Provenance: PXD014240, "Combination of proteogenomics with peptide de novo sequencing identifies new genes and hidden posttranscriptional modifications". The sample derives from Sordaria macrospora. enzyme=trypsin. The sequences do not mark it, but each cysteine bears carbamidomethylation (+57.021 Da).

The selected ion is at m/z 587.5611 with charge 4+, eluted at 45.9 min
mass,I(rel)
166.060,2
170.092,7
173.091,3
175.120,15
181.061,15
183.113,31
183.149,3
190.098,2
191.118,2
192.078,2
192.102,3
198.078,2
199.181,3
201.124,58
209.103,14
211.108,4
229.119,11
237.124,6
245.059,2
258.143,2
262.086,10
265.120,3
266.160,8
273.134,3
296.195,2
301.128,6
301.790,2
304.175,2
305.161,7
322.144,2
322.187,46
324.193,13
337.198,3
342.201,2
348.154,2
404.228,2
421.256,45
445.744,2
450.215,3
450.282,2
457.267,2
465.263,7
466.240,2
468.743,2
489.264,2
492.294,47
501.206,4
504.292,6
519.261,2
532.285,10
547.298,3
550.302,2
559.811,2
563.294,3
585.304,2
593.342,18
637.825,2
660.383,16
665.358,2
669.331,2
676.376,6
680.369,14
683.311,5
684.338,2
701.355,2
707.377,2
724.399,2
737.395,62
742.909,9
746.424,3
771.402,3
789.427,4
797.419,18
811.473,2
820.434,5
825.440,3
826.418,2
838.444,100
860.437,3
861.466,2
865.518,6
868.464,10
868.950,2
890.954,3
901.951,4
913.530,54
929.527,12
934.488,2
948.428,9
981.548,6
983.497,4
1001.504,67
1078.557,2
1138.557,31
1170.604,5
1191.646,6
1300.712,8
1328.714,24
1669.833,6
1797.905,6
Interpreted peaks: 175.12 [y1 +R], 322.19 [y2 +F], 421.26 [y3 +V], 492.29 [y4 +A], 593.34 [y5 +T], 680.37 [y6 +S], 737.40 [y7 +G], 838.44 [y8 +T], 1001.50 [y9 +Y], 1138.56 [y10 +H], 1669.83 [y15], 229.12 [b2 +EV], 342.20 [b3 +L], 550.30 [b5 +AH], 404.23 [b7^2+ +KE], 304.18 [y2-18], 305.16 [y2-17], 820.43 [y8-18], 983.50 [y9-18], 826.42 [y15-18^2+], 890.95 [y16-17^2+], 211.11 [b2-18], 324.19 [b3-18], 532.29 [b5-18], 660.38 [b6-18], 789.43 [b7-18], 1078.56 [b10-18], 1191.65 [b11-18], 1328.71 [b12-18], 665.36 [b12-17^2+], 797.42 [b14-17^2+], 868.95 [b16-18^2+], 201.12 [a2], 173.09 [internal TA], 209.10 [internal AH], 237.12 [internal YT-28], 258.14 [internal KE], 265.12 [internal YT], 266.16 [internal HK], 273.13 [internal HY-28], 301.13 [internal HY], 337.20 [internal AHK], 348.15 [internal EFA], 450.28 [internal LAHK], 466.24 [internal AHKE]
Peptide: EVLAHKEFAALHYTGSTAVFR
Confidence in the match: 99%
Modified residues: none
Calculated mass: 2346.2121 Da
Precursor mass error: +1.4 ppm
Share of listed intensity explained: 70%
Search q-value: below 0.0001
Source protein: Multifunctional fusion protein (SMACR_02805, A0A8S9A1V2)
Residues: 302-322
Measured neutral mass: 2346.215 Da